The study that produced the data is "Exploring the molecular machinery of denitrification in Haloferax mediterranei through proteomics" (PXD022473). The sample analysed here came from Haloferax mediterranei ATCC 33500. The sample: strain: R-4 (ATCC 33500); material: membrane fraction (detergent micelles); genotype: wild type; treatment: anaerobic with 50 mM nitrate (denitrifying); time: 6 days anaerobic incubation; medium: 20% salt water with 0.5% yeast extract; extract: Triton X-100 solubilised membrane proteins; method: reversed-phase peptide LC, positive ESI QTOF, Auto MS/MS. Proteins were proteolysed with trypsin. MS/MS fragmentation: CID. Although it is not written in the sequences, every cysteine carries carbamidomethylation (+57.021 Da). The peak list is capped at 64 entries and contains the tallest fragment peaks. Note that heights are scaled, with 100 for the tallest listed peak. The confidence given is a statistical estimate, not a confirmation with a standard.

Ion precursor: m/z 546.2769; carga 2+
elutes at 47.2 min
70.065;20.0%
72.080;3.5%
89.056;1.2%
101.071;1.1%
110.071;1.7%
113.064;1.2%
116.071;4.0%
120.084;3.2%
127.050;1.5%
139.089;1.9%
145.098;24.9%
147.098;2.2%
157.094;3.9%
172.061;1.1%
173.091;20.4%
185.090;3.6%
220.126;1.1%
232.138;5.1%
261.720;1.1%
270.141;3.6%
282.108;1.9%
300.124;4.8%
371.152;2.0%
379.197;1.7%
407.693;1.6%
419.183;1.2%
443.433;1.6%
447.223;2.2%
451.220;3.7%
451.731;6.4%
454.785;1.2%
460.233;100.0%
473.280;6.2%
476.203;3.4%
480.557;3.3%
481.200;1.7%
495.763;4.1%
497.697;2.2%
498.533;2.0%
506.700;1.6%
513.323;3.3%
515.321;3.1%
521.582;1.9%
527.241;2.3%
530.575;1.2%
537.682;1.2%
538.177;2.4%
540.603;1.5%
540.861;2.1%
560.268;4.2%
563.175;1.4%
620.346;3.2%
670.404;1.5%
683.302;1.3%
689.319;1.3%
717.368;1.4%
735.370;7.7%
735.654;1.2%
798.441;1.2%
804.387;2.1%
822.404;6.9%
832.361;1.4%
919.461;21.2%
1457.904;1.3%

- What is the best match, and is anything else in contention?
  1) TAPSDFLQGR	0.99

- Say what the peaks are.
  m/z 70.065: imm(P)
m/z 101.071: imm(Q)
m/z 145.098: a2
m/z 157.094: internal PS-CO
m/z 173.091: b2
m/z 185.090: internal PS
m/z 232.138: y2
m/z 270.141: b3
m/z 371.152: internal APSD
m/z 451.220: y8-H2O 2+
m/z 460.233: y8 2+
m/z 473.280: y4
m/z 560.268: internal PSDFL
m/z 620.346: y5
m/z 717.368: y6-H2O
m/z 735.370: y6
m/z 804.387: y7-H2O
m/z 822.404: y7
m/z 919.461: y8

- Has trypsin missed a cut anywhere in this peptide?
  No missed sites.

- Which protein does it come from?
  ABC-type branched-chain amino acid transport systems, substrate-binding protein (livJ, I3R8C2), residues 360 to 369 (not unique: other genes encoding it, 1).

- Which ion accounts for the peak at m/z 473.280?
  The signal at m/z 473.280 is annotated y4: the last 4 residues (LQGR), charge 1+.